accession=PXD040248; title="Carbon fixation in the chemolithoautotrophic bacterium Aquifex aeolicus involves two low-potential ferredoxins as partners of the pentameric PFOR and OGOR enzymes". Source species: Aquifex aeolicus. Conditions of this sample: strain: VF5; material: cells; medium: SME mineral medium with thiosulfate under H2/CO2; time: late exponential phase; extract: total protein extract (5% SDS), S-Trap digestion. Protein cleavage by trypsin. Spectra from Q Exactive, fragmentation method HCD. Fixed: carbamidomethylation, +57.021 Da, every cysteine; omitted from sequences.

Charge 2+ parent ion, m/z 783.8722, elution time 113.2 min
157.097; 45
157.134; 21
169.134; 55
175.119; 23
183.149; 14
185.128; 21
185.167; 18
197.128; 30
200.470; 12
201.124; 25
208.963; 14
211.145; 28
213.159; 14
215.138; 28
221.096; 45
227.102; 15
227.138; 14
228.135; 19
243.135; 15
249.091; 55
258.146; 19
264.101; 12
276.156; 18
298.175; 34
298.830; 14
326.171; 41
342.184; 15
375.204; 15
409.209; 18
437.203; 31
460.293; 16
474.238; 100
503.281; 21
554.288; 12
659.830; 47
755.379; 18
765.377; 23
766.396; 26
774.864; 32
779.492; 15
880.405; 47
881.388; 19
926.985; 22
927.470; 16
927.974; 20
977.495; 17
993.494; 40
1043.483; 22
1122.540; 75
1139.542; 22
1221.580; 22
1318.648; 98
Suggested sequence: M(+15.99)TPVELDFDQVEK
Certainty: secure, 99%
Modifications: oxidation on M1
Calculated monoisotopic mass: 1565.7283 Da
Precursor mass error: +1.0 ppm
Intensity explained: 41%
Taxon: Aquifex aeolicus
Marked peaks:
157.097; 45 n/a
157.134; 21 n/a
169.134; 55 n/a
175.119; 23 n/a
183.149; 14 n/a
185.128; 21 n/a
185.167; 18 n/a
197.128; 30 n/a
200.470; 12 n/a
201.124; 25 n/a
208.963; 14 n/a
211.145; 28 n/a
213.159; 14 n/a
215.138; 28 n/a
221.096; 45 a2
227.102; 15 n/a
227.138; 14 n/a
228.135; 19 n/a
243.135; 15 n/a
249.091; 55 b2
258.146; 19 y2-H2O
264.101; 12 n/a
276.156; 18 y2
298.175; 34 internal-TPV
298.830; 14 n/a
326.171; 41 internal-PVE
342.184; 15 n/a
375.204; 15 n/a
409.209; 18 n/a
437.203; 31 n/a
460.293; 16 n/a
474.238; 100 n/a
503.281; 21 y4
554.288; 12 n/a
659.830; 47 y11^2+
755.379; 18 n/a
765.377; 23 y6
766.396; 26 n/a
774.864; 32 parent-H2O^2+
779.492; 15 n/a
880.405; 47 y7
881.388; 19 n/a
926.985; 22 n/a
927.470; 16 n/a
927.974; 20 n/a
977.495; 17 n/a
993.494; 40 y8
1043.483; 22 n/a
1122.540; 75 y9
1139.542; 22 n/a
1221.580; 22 n/a
1318.648; 98 y11